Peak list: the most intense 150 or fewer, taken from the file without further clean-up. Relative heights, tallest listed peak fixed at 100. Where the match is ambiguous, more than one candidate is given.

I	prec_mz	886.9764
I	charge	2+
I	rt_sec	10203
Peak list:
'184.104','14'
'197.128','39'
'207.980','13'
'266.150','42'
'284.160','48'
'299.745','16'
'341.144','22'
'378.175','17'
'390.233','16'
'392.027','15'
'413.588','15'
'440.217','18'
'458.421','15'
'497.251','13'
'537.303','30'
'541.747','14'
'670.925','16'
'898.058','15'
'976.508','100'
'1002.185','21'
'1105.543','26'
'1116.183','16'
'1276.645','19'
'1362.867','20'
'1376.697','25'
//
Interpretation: PVSLTGLEPGDAVFKDK
Probability correct: 90%
Calculated monoisotopic mass: 1771.9356 Da; Precursor mass error: +1.5 ppm; Intensity explained: 57%; Bonds covered: 7 of 16; From protein: Putative arsenical pump-driving ATPase (CT1945, Q46366); Residues: 366-382; Peptide ends: one end was not made by the enzyme; Order not shown by the fragments: P1-V2, T5-L7, P9-V13, K15-K17
Interpreted peaks: y3 390.233, y4 537.303, y9 976.508, y10 1105.543, y13 1376.697, b2 197.128, b3 284.160, b3-18 266.150, int. PGDA 341.144

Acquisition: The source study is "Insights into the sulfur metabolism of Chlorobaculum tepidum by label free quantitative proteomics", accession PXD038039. Sampled organism(s): Chlorobaculum tepidum TLS. Sample details: material: whole cell lysate; time: 40 hours post incubation. The protease used was trypsin. Fragmentation was done with HCD.